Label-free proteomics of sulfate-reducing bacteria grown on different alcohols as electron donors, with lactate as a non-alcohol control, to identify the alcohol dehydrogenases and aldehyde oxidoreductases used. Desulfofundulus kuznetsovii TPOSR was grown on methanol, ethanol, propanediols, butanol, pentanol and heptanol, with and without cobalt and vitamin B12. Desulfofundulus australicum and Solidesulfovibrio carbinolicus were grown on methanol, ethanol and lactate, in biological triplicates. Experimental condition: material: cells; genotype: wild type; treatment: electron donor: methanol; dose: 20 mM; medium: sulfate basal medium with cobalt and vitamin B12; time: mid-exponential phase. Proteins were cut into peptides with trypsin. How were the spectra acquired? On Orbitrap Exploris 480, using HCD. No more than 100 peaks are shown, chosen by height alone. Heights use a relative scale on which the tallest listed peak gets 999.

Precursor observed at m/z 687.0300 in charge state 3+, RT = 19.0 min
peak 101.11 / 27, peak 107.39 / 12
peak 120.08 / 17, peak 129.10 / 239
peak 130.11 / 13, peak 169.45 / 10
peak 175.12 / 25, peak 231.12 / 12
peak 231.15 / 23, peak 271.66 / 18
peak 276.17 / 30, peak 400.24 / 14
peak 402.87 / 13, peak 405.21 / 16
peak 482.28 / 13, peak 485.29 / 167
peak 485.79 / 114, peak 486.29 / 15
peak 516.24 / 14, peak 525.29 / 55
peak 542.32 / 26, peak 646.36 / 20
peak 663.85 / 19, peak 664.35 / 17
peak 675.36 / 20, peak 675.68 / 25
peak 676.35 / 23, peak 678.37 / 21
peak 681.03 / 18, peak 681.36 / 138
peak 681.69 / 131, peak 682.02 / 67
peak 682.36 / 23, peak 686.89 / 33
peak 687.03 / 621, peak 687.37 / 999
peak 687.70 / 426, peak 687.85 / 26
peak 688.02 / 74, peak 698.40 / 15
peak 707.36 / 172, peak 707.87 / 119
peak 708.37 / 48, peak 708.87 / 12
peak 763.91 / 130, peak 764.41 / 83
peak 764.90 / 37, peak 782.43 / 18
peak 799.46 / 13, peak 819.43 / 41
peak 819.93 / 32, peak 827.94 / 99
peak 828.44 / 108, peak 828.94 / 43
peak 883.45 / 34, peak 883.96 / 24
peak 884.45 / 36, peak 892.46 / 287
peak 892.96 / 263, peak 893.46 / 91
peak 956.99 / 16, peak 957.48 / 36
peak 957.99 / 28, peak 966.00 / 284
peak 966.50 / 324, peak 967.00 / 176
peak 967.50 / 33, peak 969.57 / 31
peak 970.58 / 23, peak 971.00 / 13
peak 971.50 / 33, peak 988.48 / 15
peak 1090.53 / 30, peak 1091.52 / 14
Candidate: KFEQLSNQDGLTGVPNRR
Certainty: near certain, 99%
Alternatives: none close
Molecular formula: C87H143N29O29 | Error: +3.6 ppm | Explained intensity: 88% | Cleavages seen: 11 of 17 | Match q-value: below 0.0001 | Protein: diguanylate cyclase (C3Y92_02760, A0A4P6HGX3) | Observed mass: 2058.068 Da
Fragment annotation: a1 = 101.11; Imm-F = 120.08; y1 = 175.12; y4²⁺ = 271.66; b2 = 276.17; b3 = 405.21; y9²⁺ = 485.29; y9²⁺ iso1 = 485.79; y9²⁺ iso2 = 486.29; b4-NH3 = 516.24; y4-NH3 = 525.29; y4 = 542.32; b5 = 646.36; y12²⁺ = 663.85; y12²⁺ iso1 = 664.35; precursor-H2O³⁺ = 681.03; precursor-NH3³⁺ = 681.36; precursor-NH3³⁺ iso1 = 681.69; precursor-NH3³⁺ iso2 = 682.02; precursor-NH3³⁺ iso3 = 682.36; precursor³⁺ = 687.03; precursor³⁺ iso1 = 687.37; precursor³⁺ iso2 = 687.70; y6 = 698.40; y13²⁺ = 707.36; y13²⁺ iso1 = 707.87; y13²⁺ iso2 = 708.37; y13²⁺ iso3 = 708.87; y14²⁺ = 763.91; y14²⁺ iso1 = 764.41; y7-NH3 = 782.43; y7 = 799.46; y15-NH3²⁺ = 819.43; y15-NH3²⁺ iso1 = 819.93; y15²⁺ = 827.94; y15²⁺ iso1 = 828.44; y15²⁺ iso2 = 828.94; y16-H2O²⁺ = 883.45; y16-H2O²⁺ iso1 = 883.96; y16²⁺ = 892.46; y16²⁺ iso1 = 892.96; y16²⁺ iso2 = 893.46; y17-H2O²⁺ = 956.99; b8-H2O = 957.48; y17²⁺ = 966.00; y17²⁺ iso1 = 966.50; y17²⁺ iso2 = 967.00; y17²⁺ iso3 = 967.50; y9 = 969.57; y9 iso1 = 970.58; b9 = 1090.53